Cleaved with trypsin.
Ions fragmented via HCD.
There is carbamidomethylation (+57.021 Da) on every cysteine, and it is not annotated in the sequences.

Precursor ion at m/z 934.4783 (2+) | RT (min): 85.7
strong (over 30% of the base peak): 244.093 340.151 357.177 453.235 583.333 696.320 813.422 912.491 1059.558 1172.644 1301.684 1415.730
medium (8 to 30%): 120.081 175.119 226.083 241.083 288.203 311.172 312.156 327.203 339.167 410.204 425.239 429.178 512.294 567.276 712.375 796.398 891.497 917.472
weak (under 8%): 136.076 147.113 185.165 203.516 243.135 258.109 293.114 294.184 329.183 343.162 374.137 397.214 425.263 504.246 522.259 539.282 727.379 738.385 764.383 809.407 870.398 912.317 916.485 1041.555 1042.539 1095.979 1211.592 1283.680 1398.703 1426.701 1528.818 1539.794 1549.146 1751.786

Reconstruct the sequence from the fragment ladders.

With m/z 934.4783 and charge 2+, the precursor has a neutral mass of 1866.942 Da.

y series (read from the C-terminus; start 19.018, water plus a proton):
y1 175.119: +156.101 = R
y2 288.203: +113.084 = L/I
y3 425.263: +137.060 = H
y4 512.294: +87.031 = S
y5 583.333: +71.039 = A
y6 712.375: +129.042 = E
y7 813.422: +101.047 = T
y8 912.491: +99.069 = V
y9 1059.558: +147.067 = F
y10 1172.644: +113.086 = L/I
y11 1301.684: +129.040 = E
y12 1415.730: +114.046 = N
y13 1528.818: +113.088 = L/I
Beyond the last y ion, up to the whole peptide (MH+): 339.13 = residues not identified by this step

With a proton (1.007) as the starting point, the b ladder from the N-terminus reads:
b(n) 241.083: +240.076 = residues not identified by this step
b(n) 340.151: +99.068 = V
b(n) 453.235: +113.084 = L/I
b(n) 567.276: +114.041 = N
b(n) 696.320: +129.044 = E
b(n) 809.407: +113.087 = L/I

Together the steps give <gap 240.076>VLNELFVTEASHLR, with each open stretch written as its mass. Mass does not tell L from I, so L stands for either.

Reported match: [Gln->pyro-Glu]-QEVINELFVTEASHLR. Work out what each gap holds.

[Gln->pyro-Glu]-QE weighs 240.075, for the gap of 240.076.
Calculated mass 1866.948 Da; observed 1866.942 Da.

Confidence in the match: 99%
Fragment assignments:
mz,ion
696.32,b6
1059.56,y9
813.42,y7
912.49,y8
1415.73,y12
1172.64,y10
340.15,b3
357.18,internal INE
244.09,internal NE
453.24,b4
583.33,y5
1301.68,y11
425.24,a4
339.17,internal INE-H2O
175.12,y1
712.38,y6
312.16,a3
567.28,b5
327.20,internal VIN
512.29,y4
226.08,internal NE-H2O
288.20,y2
120.08,imm. F
241.08,b2
796.40,y7-NH3
504.25,internal NELF
1528.82,y13
1283.68,y11-H2O
425.26,y3
1041.56,y9-H2O
243.14,internal EL
1042.54,y9-NH3
1398.70,y12-NH3
809.41,b7
539.28,a5